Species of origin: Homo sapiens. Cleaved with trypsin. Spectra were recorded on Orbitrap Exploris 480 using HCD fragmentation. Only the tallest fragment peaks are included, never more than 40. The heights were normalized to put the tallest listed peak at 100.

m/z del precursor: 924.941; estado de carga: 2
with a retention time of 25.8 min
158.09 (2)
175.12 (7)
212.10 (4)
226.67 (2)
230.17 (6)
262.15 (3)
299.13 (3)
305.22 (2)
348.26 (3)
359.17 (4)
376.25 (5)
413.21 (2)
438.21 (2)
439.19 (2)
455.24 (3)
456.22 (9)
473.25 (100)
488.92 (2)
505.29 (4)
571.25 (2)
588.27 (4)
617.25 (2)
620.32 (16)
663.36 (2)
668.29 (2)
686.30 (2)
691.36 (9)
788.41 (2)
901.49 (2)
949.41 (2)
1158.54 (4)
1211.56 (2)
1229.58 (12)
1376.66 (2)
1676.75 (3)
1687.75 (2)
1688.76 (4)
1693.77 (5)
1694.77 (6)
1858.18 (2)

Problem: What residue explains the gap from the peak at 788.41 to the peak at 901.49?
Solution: Difference 113.08, in line with leucine or isoleucine (L/I) (residue mass 113.08).

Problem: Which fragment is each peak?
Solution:
y1-NH3	158.09
y1	175.12
int. PN	212.10
y2	262.15
int. PNS	299.13
whole tag	305.22
a1	348.26
y3-NH3	359.17
b1	376.25
y4-H2O	455.24
y4-NH3	456.22
y4	473.25
b2	505.29
y5-NH3	571.25
y5	588.27
b3	620.32
a4	663.36
b4	691.36
b5	788.41
b6	901.49
y11	1158.54
y12-H2O	1211.56
y12	1229.58
b11	1376.66

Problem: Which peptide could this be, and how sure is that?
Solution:
* [+304.2071]-AEDAPLSSGEDPNSR (confident)

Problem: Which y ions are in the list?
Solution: y1, y2, y4, y5, y11 and y12.

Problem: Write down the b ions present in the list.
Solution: b1, b2, b3, b4, b5, b6 and b11.